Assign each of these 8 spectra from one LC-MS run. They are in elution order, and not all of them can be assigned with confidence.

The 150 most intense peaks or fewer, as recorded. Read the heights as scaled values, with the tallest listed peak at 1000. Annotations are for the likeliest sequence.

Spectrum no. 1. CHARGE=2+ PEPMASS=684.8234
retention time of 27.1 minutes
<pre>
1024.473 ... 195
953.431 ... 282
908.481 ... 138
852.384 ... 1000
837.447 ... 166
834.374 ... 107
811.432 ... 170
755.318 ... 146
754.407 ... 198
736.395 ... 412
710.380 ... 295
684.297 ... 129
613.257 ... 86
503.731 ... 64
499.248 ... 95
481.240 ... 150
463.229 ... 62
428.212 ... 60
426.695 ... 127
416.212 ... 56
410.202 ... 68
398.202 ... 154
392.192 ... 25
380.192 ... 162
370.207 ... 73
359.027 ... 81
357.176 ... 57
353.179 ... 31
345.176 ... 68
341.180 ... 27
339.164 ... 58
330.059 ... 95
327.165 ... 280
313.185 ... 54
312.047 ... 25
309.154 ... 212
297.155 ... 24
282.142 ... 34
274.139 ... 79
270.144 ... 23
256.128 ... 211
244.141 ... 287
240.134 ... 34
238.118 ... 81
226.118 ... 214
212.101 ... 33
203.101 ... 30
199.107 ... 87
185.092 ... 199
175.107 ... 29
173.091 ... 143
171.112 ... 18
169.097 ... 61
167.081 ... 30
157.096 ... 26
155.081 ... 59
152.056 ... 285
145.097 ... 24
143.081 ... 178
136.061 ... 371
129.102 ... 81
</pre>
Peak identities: 613.257: y5, 852.384: y8 +PAA, 426.695: y8(2+), 953.431: y9 +T, 1024.473: y10 +A, 143.081: b2 +AA, 345.176: b4 +TT, 416.212: b5 +A, 129.102: y1-H2O, 313.185: y3-H3PO4, 754.407: y8-H3PO4, 834.374: y8-H2O, 503.731: y10-H2O(2+), 226.118: b3-H2O, 327.165: b4-H2O, 398.202: b5-H2O, 499.248: b6-H2O, 240.134: int. PAA, 256.128: int. ATT-H2O, 270.144: int. ATP, 274.139: int. ATT, 341.180: int. ATPA
Best match: AATTATPAATTS[Phospho]PK
Confidence: 0.85
Alternative assignments: none
Intensity explained: 45% | Precursor neutral mass: 1367.632 Da

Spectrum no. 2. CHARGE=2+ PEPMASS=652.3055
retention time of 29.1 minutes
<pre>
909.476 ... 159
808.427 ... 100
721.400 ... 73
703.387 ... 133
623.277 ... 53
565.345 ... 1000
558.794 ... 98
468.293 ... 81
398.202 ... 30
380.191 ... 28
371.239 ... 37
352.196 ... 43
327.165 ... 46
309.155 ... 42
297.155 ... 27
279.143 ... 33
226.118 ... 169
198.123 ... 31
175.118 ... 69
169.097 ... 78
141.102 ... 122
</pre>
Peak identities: 175.118: y1 +R, 371.239: y3 +PV, 468.293: y4 +P, 565.345: y5 +P, 169.097: b2 +AP, 297.155: b3 +Q, 398.202: b4 +T, 721.400: y7-H3PO4, 808.427: y8-H3PO4, 909.476: y9-H3PO4, 279.143: b3-H2O, 380.191: b4-H2O, 141.102: a2, 198.123: int. PQ-CO, 226.118: int. PQ, 309.155: int. PQT-H2O, 327.165: int. PQT
Best match: APQTSSS[Phospho]PPPVR
Confidence: 0.60
Alternative assignments: APQTSS[Phospho]SPPPVR, 0.30; APQTS[Phospho]SSPPPVR, 0.05
Positional isomers that this scan does not fully resolve.
Precursor neutral mass: 1302.596 Da

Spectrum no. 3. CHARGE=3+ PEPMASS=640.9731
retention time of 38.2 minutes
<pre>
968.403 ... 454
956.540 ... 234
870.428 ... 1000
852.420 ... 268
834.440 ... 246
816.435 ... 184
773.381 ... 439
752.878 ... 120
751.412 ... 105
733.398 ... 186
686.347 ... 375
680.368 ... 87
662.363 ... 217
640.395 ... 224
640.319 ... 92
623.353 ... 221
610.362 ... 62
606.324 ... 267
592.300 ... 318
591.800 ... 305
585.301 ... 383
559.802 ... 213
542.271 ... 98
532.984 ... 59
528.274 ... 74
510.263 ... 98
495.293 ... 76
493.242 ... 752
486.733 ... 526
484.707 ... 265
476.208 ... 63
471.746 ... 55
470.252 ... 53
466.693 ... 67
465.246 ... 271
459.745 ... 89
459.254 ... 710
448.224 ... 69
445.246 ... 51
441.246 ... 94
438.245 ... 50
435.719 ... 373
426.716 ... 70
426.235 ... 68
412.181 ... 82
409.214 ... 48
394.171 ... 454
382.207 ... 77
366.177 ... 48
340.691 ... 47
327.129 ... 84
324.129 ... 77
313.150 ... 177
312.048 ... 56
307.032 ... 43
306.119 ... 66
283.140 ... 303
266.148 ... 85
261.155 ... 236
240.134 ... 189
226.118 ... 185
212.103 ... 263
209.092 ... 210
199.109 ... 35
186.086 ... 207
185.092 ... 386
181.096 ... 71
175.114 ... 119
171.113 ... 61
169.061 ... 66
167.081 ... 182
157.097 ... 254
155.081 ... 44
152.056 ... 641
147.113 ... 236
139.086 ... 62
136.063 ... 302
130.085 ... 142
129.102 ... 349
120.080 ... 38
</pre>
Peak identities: 147.113: y1 +K, 261.155: y2 +N, 459.254: y4 +PT, 968.403: y9, 484.707: y9(2+), 226.118: b2 +QP, 283.140: b3 +G, 510.263: b5 +QV, 623.353: b6 +I, 680.368: b7 +G, 751.412: b8 +A, 129.102: y1-H2O, 130.085: y1-NH3, 441.246: y4-H2O, 528.274: y5-H3PO4, 585.301: y6-H3PO4, 686.347: y7-H3PO4, 773.381: y8-H3PO4, 870.428: y9-H3PO4, 435.719: y9-H3PO4(2+), 209.092: b2-NH3, 394.171: b4-NH3, 493.242: b5-NH3, 606.324: b6-NH3, 662.363: b7-H2O, 733.398: b8-H2O, 834.440: b9-H2O, 155.081: int. PG, 157.097: int. PS-CO, 167.081: int. PS-H2O, 171.113: int. IG, 181.096: int. TP-H2O, 185.092: int. PS, 186.086: int. GQ, 199.109: int. TP, 313.150: int. PTN, 382.207: int. PGQV, 495.293: int. PGQVI
Best match: QPGQVIGATTPSTGS[Phospho]PTNK
Confidence: 0.98
Alternative assignments: none
Intensity explained: 63% | Precursor neutral mass: 1919.897 Da

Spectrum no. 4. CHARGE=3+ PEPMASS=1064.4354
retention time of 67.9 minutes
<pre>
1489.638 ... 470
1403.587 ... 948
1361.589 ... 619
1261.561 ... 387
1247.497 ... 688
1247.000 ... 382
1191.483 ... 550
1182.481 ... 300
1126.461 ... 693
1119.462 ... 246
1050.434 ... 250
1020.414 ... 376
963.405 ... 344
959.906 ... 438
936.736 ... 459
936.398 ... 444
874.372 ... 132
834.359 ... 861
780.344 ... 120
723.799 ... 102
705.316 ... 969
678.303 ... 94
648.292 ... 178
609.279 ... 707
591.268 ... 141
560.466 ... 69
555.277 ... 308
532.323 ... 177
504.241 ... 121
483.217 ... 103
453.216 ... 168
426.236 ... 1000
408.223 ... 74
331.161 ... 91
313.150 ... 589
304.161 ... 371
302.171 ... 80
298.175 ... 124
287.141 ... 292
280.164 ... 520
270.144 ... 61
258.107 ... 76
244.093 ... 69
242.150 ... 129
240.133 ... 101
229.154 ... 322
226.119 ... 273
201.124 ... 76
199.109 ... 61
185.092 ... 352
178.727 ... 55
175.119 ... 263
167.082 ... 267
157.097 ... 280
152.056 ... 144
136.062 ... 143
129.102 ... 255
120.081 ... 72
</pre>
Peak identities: 175.119: y1 +R, 304.161: y2 +E, 504.241: y4 +AE, 591.268: y5 +S, 648.292: y6 +G, 705.316: y7 +G, 834.359: y8 +E, 963.405: y9 +E, 1050.434: y10 +S, 287.141: b2 +[Acetyl]-ML, 1119.462: y11-H3PO4, 1361.589: y13-H3PO4, 1191.483: y22-H3PO4(2+), 453.216: b4-H2O, 244.093: int. EGG, 280.164: int. LPS-H2O, 298.175: int. LPS, 426.236: int. PSLQ, 555.277: int. PSLQE
Best match: [Acetyl]-MLPSLQESMDGDEKELES[Phospho]SEEGGSAEER
Confidence: 0.95
Alternative assignments: none
Intensity explained: 41% | Precursor neutral mass: 3190.284 Da

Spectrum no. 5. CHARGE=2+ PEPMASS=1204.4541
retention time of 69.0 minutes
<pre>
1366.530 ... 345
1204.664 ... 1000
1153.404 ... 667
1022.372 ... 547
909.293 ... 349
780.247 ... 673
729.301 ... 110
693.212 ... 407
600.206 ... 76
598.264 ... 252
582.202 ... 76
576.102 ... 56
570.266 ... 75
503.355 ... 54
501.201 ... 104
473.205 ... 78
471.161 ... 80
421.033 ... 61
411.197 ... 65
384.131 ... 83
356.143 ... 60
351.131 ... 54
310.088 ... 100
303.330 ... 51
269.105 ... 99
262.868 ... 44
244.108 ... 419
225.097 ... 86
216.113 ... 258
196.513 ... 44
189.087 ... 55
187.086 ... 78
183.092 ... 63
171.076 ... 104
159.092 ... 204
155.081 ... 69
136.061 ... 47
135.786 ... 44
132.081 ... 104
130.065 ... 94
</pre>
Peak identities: 310.088: y2 +C[Carbamidomethyl]M, 693.212: y5 +HMD, 780.247: y6 +S, 909.293: y7 +E, 1022.372: y8 +L, 1153.404: y9 +M, 1366.530: y11 +NV, 244.108: b2 +GW, 501.201: b5-H3PO4, 216.113: a2, 171.076: int. ST-H2O, 189.087: int. ST, 225.097: int. SH, 269.105: int. HM, 384.131: int. HMD, 159.092: imm. W
Best match: GWSTS[Phospho]ENSLNVMLESHMDC[Carbamidomethyl]M
Confidence: 0.35
Alternative assignments: GWS[Phospho]TSENSLNVMLESHMDC[Carbamidomethyl]M, 0.20; GWSTSENS[Phospho]LNVMLESHMDC[Carbamidomethyl]M, 0.20; GWST[Phospho]SENSLNVMLESHMDC[Carbamidomethyl]M, 0.15
Positional isomers that this scan does not fully resolve.
Precursor neutral mass: 2406.894 Da

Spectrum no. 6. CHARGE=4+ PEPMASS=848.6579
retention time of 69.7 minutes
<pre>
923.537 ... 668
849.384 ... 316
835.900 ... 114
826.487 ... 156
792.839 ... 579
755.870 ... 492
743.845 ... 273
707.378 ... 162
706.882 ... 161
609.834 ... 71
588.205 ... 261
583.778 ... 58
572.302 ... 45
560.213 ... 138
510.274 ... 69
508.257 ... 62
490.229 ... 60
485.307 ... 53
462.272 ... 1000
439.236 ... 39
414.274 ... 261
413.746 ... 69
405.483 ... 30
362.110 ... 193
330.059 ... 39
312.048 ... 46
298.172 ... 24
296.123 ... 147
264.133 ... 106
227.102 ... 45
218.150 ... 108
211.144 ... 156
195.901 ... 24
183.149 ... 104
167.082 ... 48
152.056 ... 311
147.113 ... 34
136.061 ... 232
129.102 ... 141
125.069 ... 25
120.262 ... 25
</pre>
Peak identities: 147.113: y1 +K, 218.150: y2 +A, 414.274: y4 +PV, 485.307: y5 +A, 826.487: y8 +PML, 413.746: y8(2+), 923.537: y9 +P, 462.272: y9(2+), 755.870: y14(2+), 211.144: b2 +IP, 439.236: b4 +PM, 129.102: y1-H2O, 609.834: y12-H3PO4(2+), 706.882: y14-H3PO4(2+), 183.149: a2, 227.102: int. PE, 362.110: int. PPS[Phospho], 510.274: int. PPMLA, 588.205: int. PPS[Phospho]PE, 707.378: y14-H3PO4(2+) 13C
Best match: IPPMLS[Phospho]PVHVQDSTDLAPPS[Phospho]PEPPMLAPVAK
Confidence: 0.80
Alternative assignments: IPPMLSPVHVQDS[Phospho]TDLAPPS[Phospho]PEPPMLAPVAK, 0.05
Positional isomers that this scan does not fully resolve.
Precursor neutral mass: 3390.602 Da

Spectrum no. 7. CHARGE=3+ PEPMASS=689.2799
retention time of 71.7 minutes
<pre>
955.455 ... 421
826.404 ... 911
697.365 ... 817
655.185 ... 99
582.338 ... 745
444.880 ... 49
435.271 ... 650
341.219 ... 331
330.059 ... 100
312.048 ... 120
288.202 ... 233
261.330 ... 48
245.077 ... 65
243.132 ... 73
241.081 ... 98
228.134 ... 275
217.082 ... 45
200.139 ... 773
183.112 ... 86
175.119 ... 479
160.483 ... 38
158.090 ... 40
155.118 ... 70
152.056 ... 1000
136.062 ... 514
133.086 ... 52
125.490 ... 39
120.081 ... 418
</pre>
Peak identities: 175.119: y1 +R, 288.202: y2 +L, 435.271: y3 +F, 582.338: y4 +F, 697.365: y5 +D, 826.404: y6 +E, 955.455: y7 +E, 228.134: b2 +NL, 341.219: b3 +L, 158.090: y1-NH3, 200.139: a2, 217.082: int. ED-CO, 243.132: int. LE, 245.077: int. ED, 120.081: imm. F
Best match: NLLEDDS[Phospho]DEEEDFFLR
Confidence: 0.99
Alternative assignments: none
Intensity explained: 73% | Precursor neutral mass: 2064.818 Da

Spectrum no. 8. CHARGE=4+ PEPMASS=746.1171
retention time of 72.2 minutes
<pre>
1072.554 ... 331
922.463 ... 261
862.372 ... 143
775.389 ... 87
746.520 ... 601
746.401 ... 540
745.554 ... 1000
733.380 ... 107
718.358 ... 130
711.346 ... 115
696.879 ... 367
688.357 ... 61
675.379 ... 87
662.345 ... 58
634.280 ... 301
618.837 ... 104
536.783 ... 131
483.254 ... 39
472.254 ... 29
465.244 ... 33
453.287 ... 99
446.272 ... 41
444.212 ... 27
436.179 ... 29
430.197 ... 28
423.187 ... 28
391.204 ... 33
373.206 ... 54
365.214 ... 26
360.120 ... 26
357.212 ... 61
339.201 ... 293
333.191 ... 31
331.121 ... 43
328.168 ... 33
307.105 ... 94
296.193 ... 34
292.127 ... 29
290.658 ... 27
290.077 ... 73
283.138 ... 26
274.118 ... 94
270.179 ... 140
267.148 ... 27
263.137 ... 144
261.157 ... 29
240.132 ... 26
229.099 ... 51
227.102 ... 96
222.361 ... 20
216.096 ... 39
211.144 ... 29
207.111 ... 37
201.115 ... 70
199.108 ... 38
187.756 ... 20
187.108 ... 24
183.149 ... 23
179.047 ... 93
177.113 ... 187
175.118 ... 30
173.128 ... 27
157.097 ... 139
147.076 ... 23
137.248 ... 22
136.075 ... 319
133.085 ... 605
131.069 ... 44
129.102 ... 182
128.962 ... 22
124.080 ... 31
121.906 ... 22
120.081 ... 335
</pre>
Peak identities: 175.118: y1 +R, 446.272: y4 +ALS, 662.345: y6 +SE, 733.380: y7 +A, 1072.554: y10 +PEI, 536.783: y10(2+)
Best match: TRS[Phospho]PDVISSASTALSQDIPEIASEALSR
Confidence: 0.30
Alternative assignments: T[Phospho]RSPDVISSASTALSQDIPEIASEALSR, 0.15; TRSPDVIS[Phospho]SASTALSQDIPEIASEALSR, 0.05
Positional isomers that this scan does not fully resolve.
Precursor neutral mass: 2980.439 Da

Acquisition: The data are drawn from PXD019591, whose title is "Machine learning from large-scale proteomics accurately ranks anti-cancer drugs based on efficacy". The sample was prepared from Homo sapiens. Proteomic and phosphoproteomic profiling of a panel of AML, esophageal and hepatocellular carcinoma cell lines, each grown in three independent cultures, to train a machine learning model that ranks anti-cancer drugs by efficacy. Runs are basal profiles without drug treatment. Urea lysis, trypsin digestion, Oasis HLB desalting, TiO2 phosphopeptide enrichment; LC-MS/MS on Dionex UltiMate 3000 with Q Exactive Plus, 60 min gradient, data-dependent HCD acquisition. Conditions of this sample: material: cancer cell line. The digesting enzyme was trypsin. Which instrument? Q Exactive Plus.